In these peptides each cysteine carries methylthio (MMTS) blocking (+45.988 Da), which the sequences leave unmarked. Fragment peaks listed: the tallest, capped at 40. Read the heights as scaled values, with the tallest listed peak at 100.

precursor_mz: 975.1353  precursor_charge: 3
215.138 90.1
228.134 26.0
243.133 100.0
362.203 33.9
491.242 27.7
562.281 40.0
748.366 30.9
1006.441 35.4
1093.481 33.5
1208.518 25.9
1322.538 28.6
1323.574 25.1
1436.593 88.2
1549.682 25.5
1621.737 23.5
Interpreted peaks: [(362.203, "y3 +SQK"), (491.242, "y4 +E"), (562.281, "y5 +A"), (748.366, "y6 +W"), (1006.441, "y8 +EE"), (1093.481, "y9 +S"), (1322.538, "y11 +DN"), (1436.593, "y12 +N"), (1549.682, "y13 +I"), (243.133, "b2 +EL"), (215.138, "a2"), (228.134, "internal IN")]
Potential peptides: {"ELINSLNLDKYAINDNSEEWAESQK": "probable, 90%"}
Chemical formula: C126H195N33O47
Matched intensity: 88%
Backbone bonds with an ion: 10 of 24
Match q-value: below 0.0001
Organism: Saccharomyces cerevisiae
Stretches of unproven order: E1-L2, I3-A12, D15-N16, S23-K25

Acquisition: Sample origin: Saccharomyces cerevisiae. The digestion used trypsin. Measurements were performed with Q Exactive as the instrument.